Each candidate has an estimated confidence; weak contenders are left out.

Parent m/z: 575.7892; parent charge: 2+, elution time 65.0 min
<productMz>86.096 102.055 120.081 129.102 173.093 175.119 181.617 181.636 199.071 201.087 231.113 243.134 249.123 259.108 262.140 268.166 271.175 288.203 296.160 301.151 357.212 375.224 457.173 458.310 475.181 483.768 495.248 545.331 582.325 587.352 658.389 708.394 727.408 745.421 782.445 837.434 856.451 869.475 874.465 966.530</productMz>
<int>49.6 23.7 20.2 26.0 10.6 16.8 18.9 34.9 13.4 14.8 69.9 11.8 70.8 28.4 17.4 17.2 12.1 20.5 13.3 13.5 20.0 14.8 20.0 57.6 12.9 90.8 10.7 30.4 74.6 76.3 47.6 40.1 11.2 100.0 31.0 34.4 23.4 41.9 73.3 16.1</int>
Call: EFESAEGILR
Match confidence: firm
PTMs: none
Elemental formula: C50H79N13O18
Monoisotopic mass: 1149.5666 Da
Explained intensity: 50%
Bond coverage: 7 of 9
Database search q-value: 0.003
Precursor neutral mass: 1149.564 Da
Specificity: one end was not made by the enzyme
Order not shown by the fragments: E1-F2, G7-I8
Fragment ions: 175.119 -> y1 | 288.203 -> y2 | 458.310 -> y4 | 587.352 -> y5 | 658.389 -> y6 | 745.421 -> y7 | 874.465 -> y8 | 271.175 -> y2-NH3 | 727.408 -> y7-H2O | 856.451 -> y8-H2O | 259.108 -> b2-H2O | 475.181 -> b4-H2O | 102.055 -> a1 | 249.123 -> a2 | 173.093 -> AE-CO internal | 201.087 -> AE internal | 86.096 -> L/I immonium | 120.081 -> F immonium

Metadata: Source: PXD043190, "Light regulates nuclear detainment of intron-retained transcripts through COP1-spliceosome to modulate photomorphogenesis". Sampled organism(s): Arabidopsis thaliana. Sample details: genotype: DCS1 overexpression (YFP tag); treatment: immunoprecipitation bait DCS1 (YFP tag). Cleavage enzyme: trypsin. Recorded with HCD fragmentation (instrument: Orbitrap Fusion).